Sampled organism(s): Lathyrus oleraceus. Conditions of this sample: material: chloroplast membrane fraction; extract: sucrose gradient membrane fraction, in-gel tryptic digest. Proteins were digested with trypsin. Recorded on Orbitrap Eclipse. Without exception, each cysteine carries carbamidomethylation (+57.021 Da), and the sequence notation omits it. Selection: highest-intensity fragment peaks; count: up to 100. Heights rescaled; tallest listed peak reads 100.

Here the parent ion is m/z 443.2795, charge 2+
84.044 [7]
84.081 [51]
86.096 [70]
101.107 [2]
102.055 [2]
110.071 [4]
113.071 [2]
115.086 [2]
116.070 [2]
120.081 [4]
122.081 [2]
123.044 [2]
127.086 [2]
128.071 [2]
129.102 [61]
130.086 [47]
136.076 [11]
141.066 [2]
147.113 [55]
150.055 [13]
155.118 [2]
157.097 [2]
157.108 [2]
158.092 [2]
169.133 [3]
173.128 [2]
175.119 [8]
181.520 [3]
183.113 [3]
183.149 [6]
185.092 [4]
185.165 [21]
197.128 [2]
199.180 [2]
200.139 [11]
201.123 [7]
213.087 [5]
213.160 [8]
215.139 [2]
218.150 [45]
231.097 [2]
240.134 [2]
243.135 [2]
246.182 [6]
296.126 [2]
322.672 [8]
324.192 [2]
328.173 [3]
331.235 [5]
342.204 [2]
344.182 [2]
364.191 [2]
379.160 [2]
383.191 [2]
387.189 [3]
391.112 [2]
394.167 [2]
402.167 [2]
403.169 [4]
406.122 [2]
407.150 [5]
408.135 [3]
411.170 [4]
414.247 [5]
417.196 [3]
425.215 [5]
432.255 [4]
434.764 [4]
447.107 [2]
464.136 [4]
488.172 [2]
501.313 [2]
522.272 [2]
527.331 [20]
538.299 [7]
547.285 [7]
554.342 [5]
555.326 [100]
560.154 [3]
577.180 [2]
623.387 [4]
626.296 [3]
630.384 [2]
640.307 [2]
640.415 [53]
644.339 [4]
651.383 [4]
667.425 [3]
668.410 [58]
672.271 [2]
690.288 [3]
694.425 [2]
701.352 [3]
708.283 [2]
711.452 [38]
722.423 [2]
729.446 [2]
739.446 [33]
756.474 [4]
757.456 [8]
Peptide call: RVGEIIAK (0.99)
Molecular formula: C39H72N12O11; Calculated mass: 884.5444 Da; Mass error: +0.1 ppm; Intensity explained: 73%; Bonds covered: 5 of 7; Source protein: Large ribosomal subunit protein uL18c (KIW84_010377, A0A9D5BBD9); Protein positions: 120-127; Species: Pisum sativum; Measured neutral mass: 884.544 Da
Interpreted peaks:
ion	m/z
b5	555.326
imm L/I	86.096
y1-H2O	129.102
b6	668.410
y1	147.113
a6	640.415
imm K-NH3	84.081
y1-NH3	130.086
y2	218.150
a7	711.452
b7	739.446
a5	527.331
y2-H2O	200.139
imm E-H2O	84.044
b5-NH3	538.299
y2-NH3	201.123
b4-NH3	425.215
y3	331.235
precursor-NH3 2+	434.764
b6-NH3	651.383
imm E	102.055
internal-EI-CO	215.139
internal-VG	157.097
internal-EI	243.135
y7	729.446
imm K	101.107
y6	630.384
b7-NH3	722.423